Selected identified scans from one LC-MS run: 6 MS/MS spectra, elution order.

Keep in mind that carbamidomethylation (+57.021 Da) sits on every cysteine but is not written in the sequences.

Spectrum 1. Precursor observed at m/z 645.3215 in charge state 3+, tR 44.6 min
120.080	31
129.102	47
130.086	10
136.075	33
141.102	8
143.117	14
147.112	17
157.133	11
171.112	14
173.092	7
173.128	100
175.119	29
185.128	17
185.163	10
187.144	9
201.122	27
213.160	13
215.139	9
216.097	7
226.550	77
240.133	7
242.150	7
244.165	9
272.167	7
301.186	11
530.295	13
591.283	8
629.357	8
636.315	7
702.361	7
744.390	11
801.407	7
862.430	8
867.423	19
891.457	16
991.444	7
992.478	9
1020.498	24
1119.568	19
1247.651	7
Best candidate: SLDENQKVEFDVTQGPK - 99%
Error: -0.1 ppm | Measured neutral mass: 1932.943 Da
Marked peaks: 120.080 immonium F, 129.102 y_1-18, 130.086 y_1-17, 147.112 y_1, 173.128 a_2, 201.122 b_2, 244.165 y_2, 301.186 y_3, 530.295 y_5, 629.357 y_6, 744.390 y_7, 801.407 y_14-17^2, 867.423 y_15^2, 891.457 y_8, 1020.498 y_9, 1119.568 y_10, 1247.651 y_11

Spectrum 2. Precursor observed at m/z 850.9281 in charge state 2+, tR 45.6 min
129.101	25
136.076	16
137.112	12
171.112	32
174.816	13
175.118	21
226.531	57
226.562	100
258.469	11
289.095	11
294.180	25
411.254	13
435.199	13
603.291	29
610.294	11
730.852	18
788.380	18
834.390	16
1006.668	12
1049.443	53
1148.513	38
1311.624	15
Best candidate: AVAPTLVTCANPACGAK - 90%
Error: +1.8 ppm | Measured neutral mass: 1699.842 Da
Marked peaks: 129.101 y_1-18, 171.112 b_2, 289.095 internal ACG, 435.199 y_4, 603.291 y_6, 1049.443 y_10, 1148.513 y_11

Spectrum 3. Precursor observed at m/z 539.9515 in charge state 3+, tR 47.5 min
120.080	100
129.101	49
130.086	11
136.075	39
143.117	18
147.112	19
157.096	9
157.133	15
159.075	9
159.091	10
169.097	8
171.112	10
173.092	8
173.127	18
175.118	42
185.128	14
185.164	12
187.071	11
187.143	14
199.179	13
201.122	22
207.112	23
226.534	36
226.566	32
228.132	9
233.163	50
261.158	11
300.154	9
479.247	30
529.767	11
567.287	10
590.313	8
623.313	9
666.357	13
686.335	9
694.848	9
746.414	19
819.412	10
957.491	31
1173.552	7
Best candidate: FIIADTPGHVQYTR - 98%
Error: +1.0 ppm | Measured neutral mass: 1616.833 Da
Marked peaks: 120.080 immonium F, 136.075 immonium Y, 157.133 internal IA-28, 159.075 internal AD-28, 175.118 y_1, 185.128 internal IA, 187.071 internal AD, 228.132 internal VQ, 233.163 a_2, 261.158 b_2, 300.154 internal IAD, 479.247 y_8^2, 529.767 y_9^2, 567.287 y_4, 590.313 b_11^2, 666.357 y_5, 957.491 y_8, 1173.552 y_10

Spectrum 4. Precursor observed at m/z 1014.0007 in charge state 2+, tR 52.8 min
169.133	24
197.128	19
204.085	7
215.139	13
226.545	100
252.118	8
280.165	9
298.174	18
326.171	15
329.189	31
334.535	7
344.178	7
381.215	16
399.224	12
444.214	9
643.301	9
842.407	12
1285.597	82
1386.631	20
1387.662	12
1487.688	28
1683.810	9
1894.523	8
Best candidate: EITPVTTPDGTVVSADDGPR - 90%
Error: +0.7 ppm | Measured neutral mass: 2025.987 Da
Marked peaks: 169.133 internal PV-28, 197.128 internal PV, 215.139 a_2, 280.165 internal TPV-18, 298.174 internal TPV, 326.171 b_3-18, 329.189 y_3, 344.178 b_3, 399.224 internal TPVT, 444.214 y_4, 643.301 y_13^2, 842.407 y_17^2, 1285.597 y_13, 1386.631 y_14, 1487.688 y_15, 1683.810 y_17

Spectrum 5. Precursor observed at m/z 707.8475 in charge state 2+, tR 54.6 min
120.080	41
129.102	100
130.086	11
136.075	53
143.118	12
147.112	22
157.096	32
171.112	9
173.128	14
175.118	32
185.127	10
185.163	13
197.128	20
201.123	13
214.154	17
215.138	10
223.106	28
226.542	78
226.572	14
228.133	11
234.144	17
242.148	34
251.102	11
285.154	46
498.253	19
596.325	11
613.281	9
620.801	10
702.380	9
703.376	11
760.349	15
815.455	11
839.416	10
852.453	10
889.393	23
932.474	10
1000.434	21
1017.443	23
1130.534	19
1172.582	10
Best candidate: GVQLQEFDTYSK - 99%
Error: +2.0 ppm | Measured neutral mass: 1413.680 Da
Marked peaks: 120.080 immonium F, 129.102 a_2, 130.086 y_1-17, 136.075 immonium Y, 147.112 y_1, 157.096 b_2, 214.154 internal QL-28, 223.106 internal YS-28, 228.133 internal VQ, 234.144 y_2, 242.148 internal QL, 251.102 internal YS, 285.154 b_3, 498.253 y_4, 613.281 y_5, 760.349 y_6, 889.393 y_7, 1017.443 y_8, 1130.534 y_9

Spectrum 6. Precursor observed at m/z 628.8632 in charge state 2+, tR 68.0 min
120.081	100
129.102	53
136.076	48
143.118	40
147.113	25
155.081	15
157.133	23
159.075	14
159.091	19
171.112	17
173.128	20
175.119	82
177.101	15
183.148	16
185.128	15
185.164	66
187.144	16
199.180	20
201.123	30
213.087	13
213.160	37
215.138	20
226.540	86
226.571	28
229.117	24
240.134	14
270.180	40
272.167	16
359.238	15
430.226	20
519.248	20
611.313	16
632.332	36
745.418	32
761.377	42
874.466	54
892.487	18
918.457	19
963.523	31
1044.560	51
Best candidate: VLGIEIAGTVER - 90%
Error: -1.4 ppm | Measured neutral mass: 1255.712 Da
Marked peaks: 175.119 y_1, 185.164 a_2, 213.160 b_2, 270.180 b_3, 632.332 y_6, 745.418 y_7, 874.466 y_8, 1044.560 y_10

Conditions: Proteins recovered from the wall material of a royal tomb were analysed by metaproteomics, without prior assumptions, to identify proteins and their taxonomic origins and so reconstruct the materials used in consecration rituals. One wall sample was prepared with short or long SDS-PAGE migration, with or without cysteine-modifying reagents. Sample conditions: material: tomb wall material. The enzyme used for digestion was trypsin. The experiment used Orbitrap Exploris 480 as its mass spectrometer.